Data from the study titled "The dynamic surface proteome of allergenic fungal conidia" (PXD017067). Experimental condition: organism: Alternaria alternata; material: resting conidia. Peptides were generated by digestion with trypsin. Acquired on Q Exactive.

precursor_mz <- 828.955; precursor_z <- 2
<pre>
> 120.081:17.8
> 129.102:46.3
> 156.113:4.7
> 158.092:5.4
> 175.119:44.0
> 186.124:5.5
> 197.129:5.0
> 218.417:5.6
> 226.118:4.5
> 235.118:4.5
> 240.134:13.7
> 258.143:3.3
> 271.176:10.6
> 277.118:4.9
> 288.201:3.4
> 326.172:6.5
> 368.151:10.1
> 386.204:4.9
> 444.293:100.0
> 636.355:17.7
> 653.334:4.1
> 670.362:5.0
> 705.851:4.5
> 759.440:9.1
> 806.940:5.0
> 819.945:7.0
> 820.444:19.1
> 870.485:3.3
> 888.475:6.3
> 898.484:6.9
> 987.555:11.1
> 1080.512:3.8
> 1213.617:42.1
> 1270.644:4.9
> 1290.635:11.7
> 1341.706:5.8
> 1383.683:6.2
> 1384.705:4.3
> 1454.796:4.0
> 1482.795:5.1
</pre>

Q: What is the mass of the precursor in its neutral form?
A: The value is 1655.895 Da, the product of (m/z − 1.00728) and 2.

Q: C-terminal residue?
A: R = arginine.

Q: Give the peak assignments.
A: 158.09 [y1-NH3] | 175.12 [y1] | 186.12 [int(GK)] | 240.13 [b3-NH3] | 258.14 [int(KE)] | 271.18 [y2-NH3] | 288.20 [y2] | 386.20 [b4] | 444.29 [y4] | 636.36 [y11^2] | 653.33 [b6-NH3] | 670.36 [b6] | 759.44 [y7] | 819.95 [precursor-H2O^2] | 820.44 [precursor-NH3^2] | 870.49 [y8-H2O] | 888.48 [y8] | 898.48 [b8] | 987.56 [y9] | 1213.62 [b11] | 1270.64 [b12] | 1454.80 [a14] | 1482.80 [b14]

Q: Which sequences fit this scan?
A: AGKEQRVETVDGVLR
Match probability: 0.99

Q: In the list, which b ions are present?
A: b4, b6, b8, b11, b12 and b14.

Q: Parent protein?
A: ATP citrate synthase (AA0117_g249, A0A177DSJ7, Alternaria alternata), residues 108 to 122.

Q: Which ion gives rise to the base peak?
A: m/z 444.293 = y4; the last 4 residues (GVLR), charge 1+.